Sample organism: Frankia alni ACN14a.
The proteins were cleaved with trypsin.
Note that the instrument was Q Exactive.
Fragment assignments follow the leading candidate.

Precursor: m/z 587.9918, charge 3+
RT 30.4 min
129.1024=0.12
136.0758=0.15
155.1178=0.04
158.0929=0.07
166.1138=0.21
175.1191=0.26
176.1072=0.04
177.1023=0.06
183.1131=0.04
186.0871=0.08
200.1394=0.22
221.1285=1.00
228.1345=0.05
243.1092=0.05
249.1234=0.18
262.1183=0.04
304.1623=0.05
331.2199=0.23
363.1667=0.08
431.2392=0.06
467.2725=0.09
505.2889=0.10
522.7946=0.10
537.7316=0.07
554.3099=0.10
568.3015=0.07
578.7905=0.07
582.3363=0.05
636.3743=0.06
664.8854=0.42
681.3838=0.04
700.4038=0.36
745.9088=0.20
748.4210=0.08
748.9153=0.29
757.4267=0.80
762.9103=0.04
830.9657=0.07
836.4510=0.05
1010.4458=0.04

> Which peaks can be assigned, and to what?
y1 +R (175.1191) | y2 +R (331.2199) | y2^2 (166.1138) | y9^2 (522.7946) | y11^2 +VK (636.3743) | y12^2 +G (664.8854) | y13^2 +A (700.4038) | y13^3 (467.2725) | y14^2 +N (757.4267) | y14^3 (505.2889) | y15^2 +F (830.9657) | y15^3 (554.3099) | b2 +TF (249.1234) | b3 +N (363.1667) | y1-NH3 (158.0929) | y14-H2O^2 (748.4210) | y14-NH3^2 (748.9153) | a2 (221.1285) | internal-NA (186.0871) | internal-AGV (228.1345) | internal-NAG (243.1092) | internal-FN (262.1183)

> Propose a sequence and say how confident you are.
TFNAGVKVEVATVDRR (prob. 0.99)